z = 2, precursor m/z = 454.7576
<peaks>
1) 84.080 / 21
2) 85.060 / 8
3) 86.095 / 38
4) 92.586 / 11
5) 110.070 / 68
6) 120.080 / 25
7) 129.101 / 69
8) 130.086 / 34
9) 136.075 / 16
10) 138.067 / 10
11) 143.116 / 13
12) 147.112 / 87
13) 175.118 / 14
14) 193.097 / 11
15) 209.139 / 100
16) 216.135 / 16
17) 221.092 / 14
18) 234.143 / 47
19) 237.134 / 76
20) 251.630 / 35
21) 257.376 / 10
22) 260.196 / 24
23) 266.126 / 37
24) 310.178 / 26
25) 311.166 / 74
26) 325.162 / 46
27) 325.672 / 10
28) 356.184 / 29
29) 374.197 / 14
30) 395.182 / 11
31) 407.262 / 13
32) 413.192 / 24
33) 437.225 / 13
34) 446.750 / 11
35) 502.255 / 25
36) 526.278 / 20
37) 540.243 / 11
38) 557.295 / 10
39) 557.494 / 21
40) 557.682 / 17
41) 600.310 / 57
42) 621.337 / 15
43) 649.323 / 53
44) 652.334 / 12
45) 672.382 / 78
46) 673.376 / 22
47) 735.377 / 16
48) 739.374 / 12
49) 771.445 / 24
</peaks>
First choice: HVHQFIK, 0.99
Modifications: none; Elemental formula: C43H65N13O9; Theoretical neutral mass: 907.5028 Da; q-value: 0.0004; Observed mass: 907.501 Da
Peak identities: y1 = 147.112 | y2 = 260.196 | y3 = 407.262 | y5 = 672.382 | y6 = 771.445 | b2 = 237.134 | b3 = 374.197 | b4 = 502.255 | b4++ = 251.630 | b5 = 649.323 | b5++ = 325.162 | y1-H2O = 129.101 | y1-NH3 = 130.086 | b3-H2O = 356.184 | a2 = 209.139 | int(HQ) = 266.126 | int(HQF) = 413.192 | int(HQFI) = 526.278 | immonium K-NH3 = 84.080 | immonium L/I = 86.095 | immonium H = 110.070 | immonium F = 120.080

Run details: The protease here was trypsin. MS/MS fragmentation: HCD.